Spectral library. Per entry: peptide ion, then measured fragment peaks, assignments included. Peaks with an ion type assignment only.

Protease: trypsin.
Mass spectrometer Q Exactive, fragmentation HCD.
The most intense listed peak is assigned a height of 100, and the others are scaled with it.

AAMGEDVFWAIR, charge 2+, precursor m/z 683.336
```
[102.0552]=12 imm(E)
[104.0532]=100 imm(M)
[115.0869]=25 a(2)
[120.0812]=51 imm(F)
[143.0821]=21 b(2)
[157.1344]=4 internal-AI-CO
[158.0929]=4 y(1)-NH3
[159.0772]=4 internal-GE-CO
[159.0921]=6 imm(W)
[161.0750]=5 internal-MG-CO
[175.0906]=9 internal-AM-CO
[175.1196]=30 y(1)
[185.1294]=4 internal-AI
[187.0729]=7 internal-GE
[189.0702]=13 internal-MG
[203.0855]=3 internal-AM
[245.0782]=3 internal-ED
[246.1276]=4 a(3)
[260.1071]=4 internal-AMG
[271.1770]=3 y(2)-NH3
[274.1233]=8 b(3)
[288.2041]=16 y(2)
[302.0988]=11 internal-GED
[318.1139]=8 internal-MGE
[331.1418]=6 b(4)
[359.2408]=23 y(3)
[433.1396]=14 internal-MGED
[545.3217]=30 y(4)
[692.3901]=56 y(5)
[791.4579]=28 y(6)
[906.4867]=37 y(7)
[1035.5309]=15 y(8)
[1074.5352]=3 y(9)-H2O
[1092.5496]=55 y(9)
[1223.5942]=11 y(10)
```
Estimated probability: 99%

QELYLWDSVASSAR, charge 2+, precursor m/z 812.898
```
[136.0762]=55 imm(Y)
[158.0927]=4 y(1)-NH3
[159.0922]=9 imm(W)
[175.1200]=17 y(1)
[187.1086]=4 internal-SV
[215.1396]=7 internal-EL-CO
[230.1141]=19 a(2)
[240.0991]=25 b(2)-H2O
[241.0827]=8 b(2)-NH3
[243.1346]=6 internal-EL
[249.1603]=9 internal-LY-CO
[258.1091]=38 b(2)
[277.1555]=11 internal-LY
[300.1697]=4 internal-LW
[333.1907]=6 y(3)
[353.1837]=15 b(3)-H2O
[354.1663]=23 b(3)-NH3
[371.1936]=40 b(3)
[420.2218]=12 y(4)
[491.2589]=19 y(5)
[516.2486]=17 b(4)-H2O
[517.2341]=26 b(4)-NH3
[534.2585]=9 b(4)
[590.3265]=9 y(6)
[630.3156]=8 b(5)-NH3
[677.3597]=48 y(7)
[792.3851]=49 y(8)
[803.8986]=21 parent-H2O^2
[816.3947]=4 b(6)-NH3
[978.4666]=100 y(9)
[1091.5526]=59 y(10)
[1254.6180]=31 y(11)
[1367.6942]=20 y(12)
```
Estimated probability: 90%

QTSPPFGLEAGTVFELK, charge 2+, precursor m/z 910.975
```
[129.1027]=9 y(1)-H2O
[130.0869]=6 y(1)-NH3
[147.1133]=12 y(1)
[157.0978]=11 internal-SP-CO
[185.0928]=12 internal-SP
[195.1132]=2 internal-PP
[201.1241]=3 internal-TV
[202.1193]=3 a(2)
[212.1037]=11 b(2)-H2O
[213.0879]=8 b(2)-NH3
[217.1344]=5 internal-PF-CO
[230.1144]=22 b(2)
[242.1870]=4 y(2)-H2O
[245.1302]=3 internal-PF
[260.1978]=22 y(2)
[277.1194]=7 internal-FE
[299.1362]=11 b(3)-H2O
[302.1520]=3 internal-PFG
[317.1464]=6 b(3)
[342.1827]=7 internal-PPF
[371.2325]=6 y(3)-H2O
[389.2411]=6 y(3)
[397.1728]=9 b(4)-NH3
[399.2024]=4 internal-PPFG
[415.2351]=2 internal-PFGL
[429.2149]=2 internal-SPPF
[494.2316]=3 b(5)-NH3
[512.2917]=6 internal-PPFGL
[536.3105]=15 y(4)
[615.3118]=2 internal-PFGLEA
[635.3823]=5 y(5)
[640.3070]=3 b(6)-H2O
[641.3316]=8 internal-PPFGLE
[658.3257]=2 b(6)
[698.3188]=3 b(7)-NH3
[704.3834]=9 y(13)^2
[704.8841]=10 y(13)^2 iso1
[736.4280]=4 y(6)
[743.9020]=2 y(14)-H2O^2
[744.4090]=3 y(14)-H2O^2 iso1
[752.9086]=100 y(14)^2
[793.4489]=14 y(7)
[810.4142]=2 b(8)-H2O
[811.4039]=3 b(8)-NH3
[864.4866]=16 y(8)
[901.9753]=12 parent-H2O^2
[939.4609]=3 b(9)-H2O
[975.5238]=4 y(9)-H2O
[993.5291]=18 y(9)
[1106.6158]=8 y(10)
[1163.6356]=29 y(11)
[1310.7074]=8 y(12)
[1407.7565]=24 y(13)
[1504.8113]=19 y(14)
[1505.8118]=19 y(14) iso1
[1591.8431]=4 y(15)
[1592.8542]=5 y(15) iso1
```
Estimated probability: 99%

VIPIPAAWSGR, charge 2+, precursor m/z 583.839
```
[86.0967]=54 imm(L/I)
[112.0874]=1 imm(R-NH3)
[141.1027]=10 internal-PA-CO
[159.0925]=3 imm(W)
[169.0974]=13 internal-PA
[175.1192]=5 y(1)
[183.1498]=85 internal-IP-CO
[185.1655]=45 a(2)
[211.1448]=34 internal-IP
[213.1605]=17 b(2)
[232.1407]=1 y(2)
[240.1349]=9 internal-PAA
[310.2130]=5 b(3)
[319.1727]=3 y(3)
[372.6942]=59 y(7)^2
[426.2150]=1 internal-PAAW
[429.2376]=3 y(8)^2
[477.7643]=1 y(9)^2
[505.2525]=7 y(4)
[513.2483]=1 internal-PAAWS
[576.2907]=19 y(5)
[647.3275]=13 y(6)
[727.3535]=3 y(7)-NH3
[744.3806]=100 y(7)
[857.4661]=2 y(8)
[954.5181]=29 y(9)
```
Estimated probability: 99%

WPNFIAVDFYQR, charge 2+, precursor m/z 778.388
```
[120.0804]=22 imm(F)
[136.0754]=18 imm(Y)
[159.0916]=39 imm(W)
[175.1186]=17 y(1)
[212.1028]=29 internal-PN
[256.1449]=11 a(2)
[284.1395]=19 b(2)
[359.1702]=41 internal-PNF
[398.1813]=11 b(3)
[613.3099]=69 y(4)
[728.3309]=45 y(5)
[827.4004]=32 y(6)
[898.4409]=100 y(7)
[1011.5249]=82 y(8)
[1272.6265]=28 y(10)
[1369.6953]=16 y(11)
```
Estimated probability: 99%

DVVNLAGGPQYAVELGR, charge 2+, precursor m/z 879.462
```
[136.0761]=2 imm(Y)
[175.1194]=6 y(1)
[185.1290]=2 internal-LA
[186.1242]=2 internal-VN-CO
[187.1083]=20 a(2)
[197.0925]=1 b(2)-H2O
[199.1443]=2 internal-VV
[200.1400]=7 internal-NL-CO
[214.1192]=17 internal-VN
[215.1031]=31 b(2)
[226.1192]=4 internal-PQ
[228.1350]=12 internal-NL
[232.1412]=10 y(2)
[242.1498]=2 internal-LAG
[296.1622]=2 b(3)-H2O
[299.1725]=5 internal-NLA
[313.1881]=3 internal-VVN
[314.1721]=14 b(3)
[327.2033]=8 internal-VNL
[328.2006]=2 y(3)-NH3
[345.2251]=13 y(3)
[411.1882]=3 b(4)-NH3
[428.2147]=21 b(4)
[460.2206]=1 internal-PQYA
[474.2690]=17 y(4)
[516.7781]=2 y(9)^2
[524.2759]=6 b(5)-NH3
[541.2994]=18 b(5)
[559.2904]=1 internal-PQYAV
[573.3378]=8 y(5)
[595.3109]=4 b(6)-NH3
[609.3156]=2 y(12)^2
[612.3403]=4 b(6)
[644.3749]=13 y(6)
[652.3320]=1 b(7)-NH3
[669.3536]=2 b(7)
[709.3518]=2 b(8)-NH3
[807.4428]=8 y(7)
[935.4886]=1 y(8)
[1032.5502]=27 y(9)
[1089.5730]=32 y(10)
[1129.5569]=2 y(11)-NH3
[1146.5939]=100 y(11)
[1217.6313]=79 y(12)
[1330.7175]=12 y(13)
[1427.7272]=2 y(14)-NH3
[1444.7610]=10 y(14)
```
Estimated probability: 99%